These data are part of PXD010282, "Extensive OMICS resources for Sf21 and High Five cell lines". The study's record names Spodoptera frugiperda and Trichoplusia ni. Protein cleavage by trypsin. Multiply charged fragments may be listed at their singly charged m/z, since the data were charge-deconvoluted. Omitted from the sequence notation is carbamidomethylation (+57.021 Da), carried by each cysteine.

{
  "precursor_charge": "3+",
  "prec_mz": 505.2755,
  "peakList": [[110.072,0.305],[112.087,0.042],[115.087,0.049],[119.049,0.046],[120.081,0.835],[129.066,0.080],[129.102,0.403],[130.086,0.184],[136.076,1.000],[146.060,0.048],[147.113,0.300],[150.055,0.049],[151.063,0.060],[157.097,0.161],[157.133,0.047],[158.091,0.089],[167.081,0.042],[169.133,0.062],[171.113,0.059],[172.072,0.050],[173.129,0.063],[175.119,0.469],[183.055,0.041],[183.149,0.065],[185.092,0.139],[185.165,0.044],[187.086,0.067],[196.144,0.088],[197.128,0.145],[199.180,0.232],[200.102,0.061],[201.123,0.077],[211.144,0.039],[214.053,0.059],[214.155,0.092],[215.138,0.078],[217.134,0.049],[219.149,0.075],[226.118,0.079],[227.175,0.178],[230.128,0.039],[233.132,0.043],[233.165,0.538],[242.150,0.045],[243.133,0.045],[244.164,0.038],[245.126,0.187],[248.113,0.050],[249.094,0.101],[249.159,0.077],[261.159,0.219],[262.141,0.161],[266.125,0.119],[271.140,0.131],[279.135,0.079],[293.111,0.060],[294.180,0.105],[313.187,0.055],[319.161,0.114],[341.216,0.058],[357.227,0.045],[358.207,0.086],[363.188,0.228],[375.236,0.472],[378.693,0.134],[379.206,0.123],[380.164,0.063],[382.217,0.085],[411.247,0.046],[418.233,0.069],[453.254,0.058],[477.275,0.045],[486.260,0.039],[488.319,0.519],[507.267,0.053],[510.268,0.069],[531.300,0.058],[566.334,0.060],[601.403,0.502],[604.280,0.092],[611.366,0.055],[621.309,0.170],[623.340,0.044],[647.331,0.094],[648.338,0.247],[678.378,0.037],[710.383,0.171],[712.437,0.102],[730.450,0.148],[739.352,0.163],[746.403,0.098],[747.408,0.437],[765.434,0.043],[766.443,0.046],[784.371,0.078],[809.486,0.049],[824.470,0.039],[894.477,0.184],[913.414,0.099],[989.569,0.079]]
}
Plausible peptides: {"IQHQNYELLLSR": "99%"}
Monoisotopic mass: 1512.8049 Da
Precursor mass error: -0.1 ppm
Bonds covered: 9 of 11
Residues the ladder does not order: I1-Q2, L10-S11
Fragment matches: 110.072 [Imm-H]; 112.087 [Imm-R-NH3]; 136.076 [Imm-Y]; 158.091 [y1-NH3]; 175.119 [y1]; 214.155 [a2]; 242.150 [b2]; 245.126 [y2-NH3]; 357.227 [y3-H2O]; 358.207 [y3-NH3]; 375.236 [y3]; 379.206 [b3]; 380.164 [internal HQN]; 488.319 [y4]; 507.267 [b4]; 601.403 [y5]; 604.280 [b5-NH3]; 621.309 [b5]; 712.437 [y6-H2O]; 730.450 [y6]; 784.371 [b6]; 913.414 [b7]